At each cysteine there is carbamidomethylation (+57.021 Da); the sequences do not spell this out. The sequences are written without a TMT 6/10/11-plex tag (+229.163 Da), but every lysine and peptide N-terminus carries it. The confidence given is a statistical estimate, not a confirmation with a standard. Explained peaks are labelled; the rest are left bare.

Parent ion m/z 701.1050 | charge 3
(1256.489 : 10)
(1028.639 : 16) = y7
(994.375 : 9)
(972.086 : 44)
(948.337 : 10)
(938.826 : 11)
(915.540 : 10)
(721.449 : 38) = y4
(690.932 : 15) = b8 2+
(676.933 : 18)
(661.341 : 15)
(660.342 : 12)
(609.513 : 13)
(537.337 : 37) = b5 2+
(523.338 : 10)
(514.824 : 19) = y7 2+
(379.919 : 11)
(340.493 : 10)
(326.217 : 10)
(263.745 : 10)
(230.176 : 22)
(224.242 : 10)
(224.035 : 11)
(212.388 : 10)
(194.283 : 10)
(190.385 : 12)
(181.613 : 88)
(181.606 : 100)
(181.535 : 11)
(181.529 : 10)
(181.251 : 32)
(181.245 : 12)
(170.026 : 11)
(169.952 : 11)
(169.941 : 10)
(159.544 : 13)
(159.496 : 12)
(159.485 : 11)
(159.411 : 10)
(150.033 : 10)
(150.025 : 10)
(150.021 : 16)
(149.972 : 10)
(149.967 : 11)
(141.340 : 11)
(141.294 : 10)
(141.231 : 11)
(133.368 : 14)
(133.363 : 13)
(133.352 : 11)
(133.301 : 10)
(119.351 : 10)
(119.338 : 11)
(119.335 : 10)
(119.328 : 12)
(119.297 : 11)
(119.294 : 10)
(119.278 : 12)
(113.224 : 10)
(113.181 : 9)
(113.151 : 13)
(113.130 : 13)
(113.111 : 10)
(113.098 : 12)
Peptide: QMLNKPPLPFTK
Probability correct: 60%

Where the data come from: Origin (species): Escherichia coli. Sample conditions: strain: DH5-alpha; material: cell lysate digest; medium: LB broth. Enzyme: trypsin. Spectra were acquired by HCD fragmentation; the instrument was Orbitrap Fusion.